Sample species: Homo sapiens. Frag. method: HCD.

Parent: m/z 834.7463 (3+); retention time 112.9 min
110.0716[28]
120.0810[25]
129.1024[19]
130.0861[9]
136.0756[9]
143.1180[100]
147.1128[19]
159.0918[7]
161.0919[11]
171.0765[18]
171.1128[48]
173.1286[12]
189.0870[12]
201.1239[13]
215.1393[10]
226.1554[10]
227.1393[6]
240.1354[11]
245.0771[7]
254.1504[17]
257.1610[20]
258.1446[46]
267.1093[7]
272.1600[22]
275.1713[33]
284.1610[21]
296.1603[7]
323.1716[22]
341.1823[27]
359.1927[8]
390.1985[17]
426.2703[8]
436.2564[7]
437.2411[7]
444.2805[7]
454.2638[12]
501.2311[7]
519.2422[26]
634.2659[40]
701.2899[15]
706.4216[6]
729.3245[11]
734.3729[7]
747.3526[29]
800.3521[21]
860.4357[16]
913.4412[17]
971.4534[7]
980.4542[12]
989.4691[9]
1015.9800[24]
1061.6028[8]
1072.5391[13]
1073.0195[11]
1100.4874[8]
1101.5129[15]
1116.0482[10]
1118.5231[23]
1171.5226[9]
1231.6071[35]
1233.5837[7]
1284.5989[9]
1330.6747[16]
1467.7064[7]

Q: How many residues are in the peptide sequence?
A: 22 residues.

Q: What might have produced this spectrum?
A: GLTSLADTFEHVIEELLDEDQK - very strong, 99%

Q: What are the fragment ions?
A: immonium H (110.07); immonium F (120.08); y(1)-H2O (129.10); y(1)-NH3 (130.09); a(2) (143.12); y(1) (147.11); int TS-CO (161.09); int TS-H2O (171.08); b(2) (171.11); int SL-CO (173.13); int TS (189.09); int SL (201.12); int LT (215.14); int DE (245.08); b(3)-H2O (254.15); y(2)-H2O (257.16); y(2)-NH3 (258.14); int EH (267.11); b(3) (272.16); y(2) (275.17); b(4)-H2O (341.18); b(4) (359.19); y(3) (390.20); b(5)-H2O (454.26); y(4)-H2O (501.23); y(4) (519.24); y(5) (634.27); y(12)^2 (734.37); y(6) (747.35); y(7) (860.44); y(16)^2 (980.45); y(8) (989.47); y(17)^2 (1015.98); y(19)^2 (1116.05); y(9) (1118.52); y(10) (1231.61); y(11) (1330.67)

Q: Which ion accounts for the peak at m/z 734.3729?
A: m/z 734.3729 is due to y(12)^2, that is, the last 12 residues (HVIEELLDEDQK), charge 2+.

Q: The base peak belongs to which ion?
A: At m/z 143.1180: a(2), corresponding to the first 2 residues (GL), charge 1+, minus CO.

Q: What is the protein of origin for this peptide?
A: Neurotrophic factor BDNF precursor form (BDNF, P23560), residues 55 to 76.